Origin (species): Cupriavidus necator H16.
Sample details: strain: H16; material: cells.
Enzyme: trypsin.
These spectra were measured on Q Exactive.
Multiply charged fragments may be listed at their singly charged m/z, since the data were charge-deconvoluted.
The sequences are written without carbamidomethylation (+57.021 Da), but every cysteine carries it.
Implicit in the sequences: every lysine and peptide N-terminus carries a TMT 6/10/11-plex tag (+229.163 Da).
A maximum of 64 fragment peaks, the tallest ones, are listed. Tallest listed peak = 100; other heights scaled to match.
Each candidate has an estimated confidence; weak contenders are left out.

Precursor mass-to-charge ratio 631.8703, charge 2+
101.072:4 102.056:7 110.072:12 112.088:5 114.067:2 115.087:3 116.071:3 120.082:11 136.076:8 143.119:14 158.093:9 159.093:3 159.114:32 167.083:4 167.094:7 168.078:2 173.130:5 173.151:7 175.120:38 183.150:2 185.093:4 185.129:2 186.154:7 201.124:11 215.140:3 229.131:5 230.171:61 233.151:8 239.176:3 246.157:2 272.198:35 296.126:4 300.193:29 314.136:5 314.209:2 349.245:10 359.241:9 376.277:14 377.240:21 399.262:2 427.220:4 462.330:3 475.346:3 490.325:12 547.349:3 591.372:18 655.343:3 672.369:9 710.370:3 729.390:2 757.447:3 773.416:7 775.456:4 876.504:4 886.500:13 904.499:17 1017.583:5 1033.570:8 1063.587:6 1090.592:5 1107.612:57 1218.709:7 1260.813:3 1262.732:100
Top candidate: FITPSELAR (99%)
Modified residues: only the fixed ones
Elemental formula: C55[13C]4H96N13[15N]O16
Calculated mass: 1261.7233 Da
Precursor mass error: +2.2 ppm
Explained intensity: 54%
Bond coverage: 7 of 8
Protein match: Ubiquinone biosynthesis O-methyltransferase (ubiG, Q0KDI7)
Location: 201-209
Precursor neutral mass: 1261.726 Da
Order taken from the database: P4-S5
Peak labels:
ion	m/z
immonium E	102.056
immonium R-NH3	112.088
immonium F	120.082
y1-NH3	158.093
y1	175.120
y2-NH3	229.131
tag ion	230.171
y2	246.157
internal PSE-H2O	296.126
internal PSE	314.136
a1	349.245
y3	359.241
b1	377.240
internal PSEL	427.220
a2	462.330
b2	490.325
b3	591.372
y6-NH3	655.343
y6	672.369
b5-H2O	757.447
y7	773.416
b5	775.456
a6	876.504
y8	886.500
b6	904.499
b7	1017.583
precursor	1262.732